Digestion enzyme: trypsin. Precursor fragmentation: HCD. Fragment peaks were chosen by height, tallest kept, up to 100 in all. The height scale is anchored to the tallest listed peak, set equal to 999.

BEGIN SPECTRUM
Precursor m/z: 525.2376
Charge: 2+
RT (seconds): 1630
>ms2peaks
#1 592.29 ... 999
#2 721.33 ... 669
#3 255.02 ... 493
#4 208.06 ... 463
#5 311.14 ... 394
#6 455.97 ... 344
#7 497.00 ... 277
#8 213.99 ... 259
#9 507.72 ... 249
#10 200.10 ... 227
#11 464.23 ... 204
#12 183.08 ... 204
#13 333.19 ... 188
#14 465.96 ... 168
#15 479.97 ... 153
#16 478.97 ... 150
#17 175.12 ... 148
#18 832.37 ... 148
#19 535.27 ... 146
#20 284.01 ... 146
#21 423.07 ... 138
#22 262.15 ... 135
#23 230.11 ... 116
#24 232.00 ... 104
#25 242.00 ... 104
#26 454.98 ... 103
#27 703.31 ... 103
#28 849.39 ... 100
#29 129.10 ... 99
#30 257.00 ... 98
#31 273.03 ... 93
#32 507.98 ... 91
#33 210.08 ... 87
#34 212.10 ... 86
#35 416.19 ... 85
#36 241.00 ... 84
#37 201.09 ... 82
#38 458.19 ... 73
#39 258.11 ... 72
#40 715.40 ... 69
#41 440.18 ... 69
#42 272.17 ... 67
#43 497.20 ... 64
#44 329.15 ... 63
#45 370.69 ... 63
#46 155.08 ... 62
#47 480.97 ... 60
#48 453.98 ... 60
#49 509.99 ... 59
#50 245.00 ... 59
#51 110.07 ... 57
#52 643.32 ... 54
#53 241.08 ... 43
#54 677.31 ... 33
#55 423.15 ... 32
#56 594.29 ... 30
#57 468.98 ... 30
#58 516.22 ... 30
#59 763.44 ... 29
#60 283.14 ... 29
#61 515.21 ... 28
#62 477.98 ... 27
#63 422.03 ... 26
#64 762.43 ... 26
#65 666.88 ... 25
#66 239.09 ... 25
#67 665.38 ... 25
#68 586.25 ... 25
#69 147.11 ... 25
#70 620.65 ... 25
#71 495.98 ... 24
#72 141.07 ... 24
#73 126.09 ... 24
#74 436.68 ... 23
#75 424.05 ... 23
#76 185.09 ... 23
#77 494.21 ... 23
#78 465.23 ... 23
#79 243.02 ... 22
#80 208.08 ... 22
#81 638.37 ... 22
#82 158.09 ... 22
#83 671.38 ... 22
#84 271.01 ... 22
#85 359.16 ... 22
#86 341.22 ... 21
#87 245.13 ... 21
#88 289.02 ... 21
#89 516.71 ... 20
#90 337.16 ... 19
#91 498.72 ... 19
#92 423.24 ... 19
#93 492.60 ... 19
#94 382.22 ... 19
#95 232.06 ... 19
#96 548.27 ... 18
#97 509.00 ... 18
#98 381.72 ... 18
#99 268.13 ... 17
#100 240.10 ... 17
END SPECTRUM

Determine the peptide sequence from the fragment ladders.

The precursor at m/z 525.2376 with charge 2+ has a neutral mass of 1048.461 Da.

Reading from the C-terminal end, the y series starts at water plus a proton (19.018):
y1 175.12: +156.10 = R
y2 262.15: +87.03 = S
y3 333.19: +71.04 = A
y4 464.23: +131.04 = M
y5 535.27: +71.04 = A
y6 592.29: +57.02 = G
y7 721.33: +129.04 = E
y8 849.39: +128.06 = Q
From the final y ion to the full peptide (MH+): 200.08 = tentatively A + E, order unknown

b-ion series, N-terminus onward, starting at 1.007 (a proton):
b2 201.09: +200.08 = tentatively A + E, order unknown
b3 329.15: +128.06 = Q
b4 458.19: +129.04 = E
b5 515.21: +57.02 = G
b6 586.25: +71.04 = A

From these steps alone: <200.08>QEGAMASR.

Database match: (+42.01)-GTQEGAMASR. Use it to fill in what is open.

(+42.01)-GT accounts for the 200.08 gap (calc. 200.080).
Whole peptide: calculated 1048.461 Da, measured 1048.461.

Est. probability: 0.99
Peak identities:
158.09	y1-NH3
175.12	y1
183.08	b2-H2O
201.09	b2
212.10	internal-TQ-H2O
230.11	internal-TQ
240.10	internal-QE-H2O
245.13	y2-NH3
258.11	internal-QE
262.15	y2
311.14	b3-H2O
329.15	b3
333.19	y3
359.16	internal-TQE
416.19	y8-H2O^2
440.18	b4-H2O
458.19	b4
464.23	y4
497.20	b5-H2O
515.21	b5
535.27	y5
586.25	b6
592.29	y6
703.31	y7-H2O
721.33	y7
832.37	y8-NH3
849.39	y8